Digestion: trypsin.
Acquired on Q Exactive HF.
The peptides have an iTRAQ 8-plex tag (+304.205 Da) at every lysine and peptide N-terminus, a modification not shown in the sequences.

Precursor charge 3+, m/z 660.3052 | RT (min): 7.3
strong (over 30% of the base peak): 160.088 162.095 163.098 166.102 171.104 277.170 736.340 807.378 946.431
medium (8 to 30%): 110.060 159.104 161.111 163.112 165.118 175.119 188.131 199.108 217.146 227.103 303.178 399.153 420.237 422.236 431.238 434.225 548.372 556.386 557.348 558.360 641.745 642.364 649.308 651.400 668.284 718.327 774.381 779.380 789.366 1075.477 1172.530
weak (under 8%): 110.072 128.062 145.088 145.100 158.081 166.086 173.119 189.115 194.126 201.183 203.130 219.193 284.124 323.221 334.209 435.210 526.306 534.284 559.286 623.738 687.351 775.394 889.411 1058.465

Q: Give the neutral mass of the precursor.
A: Neutral mass: 1977.894 Da; formula: (m/z − 1.00728) × 3.

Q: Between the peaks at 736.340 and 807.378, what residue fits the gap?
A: The gap is 71.038, which matches alanine (A), residue mass 71.037.

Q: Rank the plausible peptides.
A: DGGDSAPEGDSQQQQR 99%

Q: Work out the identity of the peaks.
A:
| m/z | ion |
|---|---|
| 175.119 | y1 |
| 284.124 | internal PEG |
| 303.178 | y2 |
| 399.153 | internal PEGD |
| 420.237 | b1 |
| 431.238 | y3 |
| 534.284 | b3 |
| 559.286 | y4 |
| 649.308 | b4 |
| 687.351 | y5 |
| 718.327 | b5-H2O |
| 736.340 | b5 |
| 774.381 | y6 |
| 779.380 | a6 |
| 789.366 | b6-H2O |
| 807.378 | b6 |
| 889.411 | y7 |
| 946.431 | y8 |
| 1058.465 | y9-NH3 |
| 1075.477 | y9 |
| 1172.530 | y10 |

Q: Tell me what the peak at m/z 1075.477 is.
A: The peak at m/z 1075.477 is assigned to y9, which represents the last 9 residues (EGDSQQQQR), charge 1+.

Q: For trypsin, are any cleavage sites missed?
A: No missed sites.

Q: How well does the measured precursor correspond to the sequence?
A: The deviation from the calculated m/z of 660.3050 is +0.3 ppm.